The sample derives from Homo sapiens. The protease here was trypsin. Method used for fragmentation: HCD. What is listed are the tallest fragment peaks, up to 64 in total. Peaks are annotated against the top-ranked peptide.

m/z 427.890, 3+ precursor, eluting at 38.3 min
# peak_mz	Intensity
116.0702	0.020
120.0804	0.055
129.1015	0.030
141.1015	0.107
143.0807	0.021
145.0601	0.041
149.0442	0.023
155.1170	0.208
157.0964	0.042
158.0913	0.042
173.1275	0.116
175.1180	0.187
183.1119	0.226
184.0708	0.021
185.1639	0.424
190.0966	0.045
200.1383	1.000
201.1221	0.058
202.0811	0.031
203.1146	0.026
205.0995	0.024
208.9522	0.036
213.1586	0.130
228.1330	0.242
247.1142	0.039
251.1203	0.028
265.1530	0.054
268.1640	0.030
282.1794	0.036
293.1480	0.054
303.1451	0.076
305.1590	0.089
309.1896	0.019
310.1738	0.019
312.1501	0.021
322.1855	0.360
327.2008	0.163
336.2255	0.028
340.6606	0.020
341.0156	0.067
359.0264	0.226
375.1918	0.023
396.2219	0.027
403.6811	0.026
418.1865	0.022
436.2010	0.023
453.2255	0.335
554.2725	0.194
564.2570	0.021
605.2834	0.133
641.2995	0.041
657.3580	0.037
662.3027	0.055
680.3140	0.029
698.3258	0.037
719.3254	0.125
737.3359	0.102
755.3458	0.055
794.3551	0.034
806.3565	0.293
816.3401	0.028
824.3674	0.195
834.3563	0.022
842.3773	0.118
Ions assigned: 175.1180 [y1]; 322.1855 [y2]; 453.2255 [y3]; 554.2725 [y4]; 641.2995 [y5]; 698.3258 [y6]; 755.3458 [y7]; 842.3773 [y8]; 228.1330 [b2]; 327.2008 [b3]; 158.0913 [y1-NH3]; 305.1590 [y2-NH3]; 436.2010 [y3-NH3]; 312.1501 [y5-H2O++]; 680.3140 [y6-H2O]; 340.6606 [y6-H2O++]; 737.3359 [y7-H2O]; 824.3674 [y8-H2O]; 309.1896 [b3-H2O]; 310.1738 [b3-NH3]; 200.1383 [a2]; 145.0601 [int SG]; 173.1275 [int LS-CO]; 183.1119 [int LS-H2O]; 184.0708 [int SGG-H2O]; 185.1639 [int IV-CO]; 201.1221 [int LS]; 202.0811 [int SGG]; 213.1586 [int IV]; 120.0804 [imm. F]
Candidate: NIVLSGGSTMFR - 0.99
Chemical formula: C55H92N16O17S
Explained intensity: 68%
Bond coverage: 10 of 11
Protein: Actin-related protein 3 (ACTR3, P61158)
Neutral mass: 1280.648 Da
Residues whose order the peaks leave open: N1-I2